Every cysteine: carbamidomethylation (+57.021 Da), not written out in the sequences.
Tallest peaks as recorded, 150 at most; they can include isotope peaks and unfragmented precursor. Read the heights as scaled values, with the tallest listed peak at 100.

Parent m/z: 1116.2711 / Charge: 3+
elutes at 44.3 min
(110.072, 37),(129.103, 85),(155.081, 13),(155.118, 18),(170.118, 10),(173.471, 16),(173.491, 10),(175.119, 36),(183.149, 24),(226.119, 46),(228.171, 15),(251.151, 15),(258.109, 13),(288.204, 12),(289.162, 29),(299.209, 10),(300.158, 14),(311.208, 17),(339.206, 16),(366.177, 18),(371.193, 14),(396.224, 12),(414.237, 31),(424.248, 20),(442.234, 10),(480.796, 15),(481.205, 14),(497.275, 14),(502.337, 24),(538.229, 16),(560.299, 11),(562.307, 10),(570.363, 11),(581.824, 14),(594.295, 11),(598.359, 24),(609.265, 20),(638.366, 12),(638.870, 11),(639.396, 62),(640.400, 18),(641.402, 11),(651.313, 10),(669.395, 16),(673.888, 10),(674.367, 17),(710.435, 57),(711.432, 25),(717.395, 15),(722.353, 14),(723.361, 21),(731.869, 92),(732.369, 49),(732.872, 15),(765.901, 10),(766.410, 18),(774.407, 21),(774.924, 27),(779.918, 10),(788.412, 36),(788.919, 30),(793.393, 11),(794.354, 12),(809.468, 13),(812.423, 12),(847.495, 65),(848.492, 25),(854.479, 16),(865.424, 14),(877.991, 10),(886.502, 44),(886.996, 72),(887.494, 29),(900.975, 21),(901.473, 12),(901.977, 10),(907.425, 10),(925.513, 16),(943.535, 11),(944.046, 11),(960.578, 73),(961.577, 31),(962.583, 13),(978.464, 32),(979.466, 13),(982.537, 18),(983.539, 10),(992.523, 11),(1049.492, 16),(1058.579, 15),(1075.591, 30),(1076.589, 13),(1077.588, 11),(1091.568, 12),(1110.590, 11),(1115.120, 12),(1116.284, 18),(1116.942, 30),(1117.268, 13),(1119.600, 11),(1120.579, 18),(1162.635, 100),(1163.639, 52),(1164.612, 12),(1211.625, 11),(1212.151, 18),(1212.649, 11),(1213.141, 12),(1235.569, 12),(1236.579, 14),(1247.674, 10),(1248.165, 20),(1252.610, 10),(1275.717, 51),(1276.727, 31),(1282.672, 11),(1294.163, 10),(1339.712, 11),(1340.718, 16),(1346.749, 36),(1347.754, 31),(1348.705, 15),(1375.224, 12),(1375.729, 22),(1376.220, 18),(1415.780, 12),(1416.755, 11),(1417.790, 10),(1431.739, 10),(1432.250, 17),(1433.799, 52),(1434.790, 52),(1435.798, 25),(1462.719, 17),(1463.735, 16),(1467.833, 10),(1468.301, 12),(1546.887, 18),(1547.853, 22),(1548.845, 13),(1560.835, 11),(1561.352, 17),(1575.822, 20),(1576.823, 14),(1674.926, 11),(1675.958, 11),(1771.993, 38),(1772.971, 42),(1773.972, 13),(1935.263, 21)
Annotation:
175.119	y1 +R
288.204	y2 +L
502.337	y3 +K(hib)
639.396	y4 +H
710.435	y5 +A
847.495	y6 +H
424.248	y6²⁺
960.578	y7 +L
480.796	y7²⁺
1075.591	y8 +D
1162.635	y9 +S
581.824	y9²⁺
1275.717	y10 +L
638.366	y10²⁺
1346.749	y11 +A
673.888	y11²⁺
1433.799	y12 +S
717.395	y12²⁺
1546.887	y13 +L
809.468	y14²⁺ +A
1674.926	y15 +G
1771.993	y16 +P
886.502	y16²⁺
1282.672	y24²⁺
1339.712	y25²⁺ +N
1375.224	y26²⁺ +A
228.171	b2 +KV
299.209	b3 +A
414.237	b4 +D
598.359	b6 +AL
669.395	b7 +A
854.479	b9 +NA
925.513	b10 +A
982.537	b11 +G
1119.600	b12 +H
560.299	b12²⁺
674.367	b14²⁺ +LD
1462.719	b15 +D
731.869	b15²⁺
1575.822	b16 +L
788.412	b16²⁺
900.975	b19²⁺ +PGA
943.535	y7-NH3
1058.579	y8-NH3
1415.780	y12-H2O
1416.755	y12-NH3
877.991	y16-NH3²⁺
396.224	b4-H2O
766.410	b8-NH3
723.361	b15-NH3²⁺
992.523	b21-NH3²⁺
570.363	a6
641.402	a7
1110.590	parent-NH3³⁺
155.081	int. PG
226.119	int. PGA
251.151	int. HL
258.109	int. ADA
300.158	int. DAL
339.206	int. LPGA
366.177	int. HLD
371.193	int. ADAL
481.205	int. HLDD
497.275	int. PGALSA
110.072	Imm-H
638.870	y10²⁺ 13C
640.400	y4 13C
711.432	y5 13C
732.369	b15²⁺ 13C
732.872	b15²⁺ 13C2
788.919	b16²⁺ 13C
848.492	y6 13C
901.473	b19²⁺ 13C
901.977	b19²⁺ 13C2
961.577	y7 13C
962.583	y7 13C2
983.539	b11 13C
1076.589	y8 13C
1077.588	y8 13C2
1163.639	y9 13C
1276.727	y10 13C
1347.754	y11 13C
1375.729	y26²⁺ 13C
1376.220	y26²⁺ 13C2
1434.790	y12 13C
1435.798	y12 13C2
1463.735	b15 13C
1576.823	b16 13C
Matches: {"KVADALANAAGHLDDLPGALSALSDLHAHK(hib)LR": "90%"}
PTMs: hydroxyisobutyrylation on K30 | Elemental formula: C146H240N44O46 | Calculated mass: 3345.7793 Da | Explained intensity: 66% | Bonds covered: 28 of 31 | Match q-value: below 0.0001 | Precursor neutral mass: 3345.791 Da | Residues the ladder does not order: K1-V2, A5-L6, L13-D14

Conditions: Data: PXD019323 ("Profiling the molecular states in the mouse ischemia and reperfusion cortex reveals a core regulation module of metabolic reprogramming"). Material from Mus musculus was analysed. Proteins were subjected to digestion with trypsin. Acquisition: HCD on Q Exactive Plus.